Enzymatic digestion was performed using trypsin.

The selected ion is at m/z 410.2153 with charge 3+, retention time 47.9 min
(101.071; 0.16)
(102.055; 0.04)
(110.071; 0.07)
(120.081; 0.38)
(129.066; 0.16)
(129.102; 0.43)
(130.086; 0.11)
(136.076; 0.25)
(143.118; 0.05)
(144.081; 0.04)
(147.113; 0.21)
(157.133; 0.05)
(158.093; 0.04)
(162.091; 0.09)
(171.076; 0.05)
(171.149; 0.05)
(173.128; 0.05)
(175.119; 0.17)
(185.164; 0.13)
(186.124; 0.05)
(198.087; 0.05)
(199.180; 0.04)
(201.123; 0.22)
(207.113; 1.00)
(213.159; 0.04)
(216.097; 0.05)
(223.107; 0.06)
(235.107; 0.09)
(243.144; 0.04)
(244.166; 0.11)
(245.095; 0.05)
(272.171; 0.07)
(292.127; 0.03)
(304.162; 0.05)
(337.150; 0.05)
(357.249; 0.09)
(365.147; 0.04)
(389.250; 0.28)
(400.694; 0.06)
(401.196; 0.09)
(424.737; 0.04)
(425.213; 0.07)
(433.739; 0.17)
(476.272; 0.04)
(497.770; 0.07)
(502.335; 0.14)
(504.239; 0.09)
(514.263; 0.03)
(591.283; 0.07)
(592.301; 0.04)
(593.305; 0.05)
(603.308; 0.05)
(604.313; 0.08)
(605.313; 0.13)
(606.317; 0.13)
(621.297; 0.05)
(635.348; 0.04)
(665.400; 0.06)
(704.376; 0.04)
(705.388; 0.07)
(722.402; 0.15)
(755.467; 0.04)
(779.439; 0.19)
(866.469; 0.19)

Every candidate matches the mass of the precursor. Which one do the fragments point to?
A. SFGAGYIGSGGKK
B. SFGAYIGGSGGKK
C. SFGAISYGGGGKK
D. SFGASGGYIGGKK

Answer: D, SFGASGGYIGGKK. Matched b and y ions per candidate: 7 for A, 7 for B, 7 for C and 10 for D.

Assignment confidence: 0.99
Peak identities: 101.071 = int. GA-CO, 120.081 = F immonium, 129.066 = int. GA, 129.102 = y1-H2O, 130.086 = y1-NH3, 136.076 = Y immonium, 147.113 = y1, 186.124 = int. GK, 198.087 = int. GAS-H2O, 207.113 = a2, 216.097 = int. GAS, 235.107 = b2, 243.144 = int. GGK, 292.127 = b3, 365.147 = int. SGGY, 389.250 = y4, 424.737 = y9-H2O^2+, 433.739 = y9^2+, 497.770 = y11^2+, 502.335 = y5, 665.400 = y6, 705.388 = y7-NH3, 779.439 = y8, 866.469 = y9